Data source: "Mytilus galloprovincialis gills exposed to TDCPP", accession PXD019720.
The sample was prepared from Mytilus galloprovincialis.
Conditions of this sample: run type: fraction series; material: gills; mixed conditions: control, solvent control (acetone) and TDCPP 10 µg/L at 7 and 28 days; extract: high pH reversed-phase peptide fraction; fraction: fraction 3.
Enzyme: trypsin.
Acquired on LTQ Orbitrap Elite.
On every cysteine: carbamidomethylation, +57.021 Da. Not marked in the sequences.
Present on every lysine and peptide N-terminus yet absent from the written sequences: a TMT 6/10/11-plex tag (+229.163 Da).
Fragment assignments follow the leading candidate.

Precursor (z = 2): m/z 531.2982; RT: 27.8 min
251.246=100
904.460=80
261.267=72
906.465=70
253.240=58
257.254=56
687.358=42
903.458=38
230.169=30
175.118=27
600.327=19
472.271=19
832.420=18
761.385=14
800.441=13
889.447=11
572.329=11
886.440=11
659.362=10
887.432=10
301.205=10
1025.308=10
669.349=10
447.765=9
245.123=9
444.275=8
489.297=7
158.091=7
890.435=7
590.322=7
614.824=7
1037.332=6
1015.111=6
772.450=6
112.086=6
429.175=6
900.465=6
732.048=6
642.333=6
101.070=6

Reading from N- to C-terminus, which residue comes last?
R, arginine.

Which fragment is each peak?
* 101.070 = immonium Q
* 112.086 = immonium R-NH3
* 158.091 = y1-NH3
* 175.118 = y1
* 230.169 = intact tag
* 245.123 = y2-NH3
* 301.205 = b1
* 444.275 = a3
* 472.271 = b3
* 572.329 = a4
* 590.322 = y5
* 600.327 = b4
* 659.362 = a5
* 669.349 = b5-H2O
* 687.358 = b5
* 761.385 = y7
* 772.450 = a6
* 800.441 = b6

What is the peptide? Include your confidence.
AGNQSLSR, near certain, 99%

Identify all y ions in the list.
y1, y5 and y7.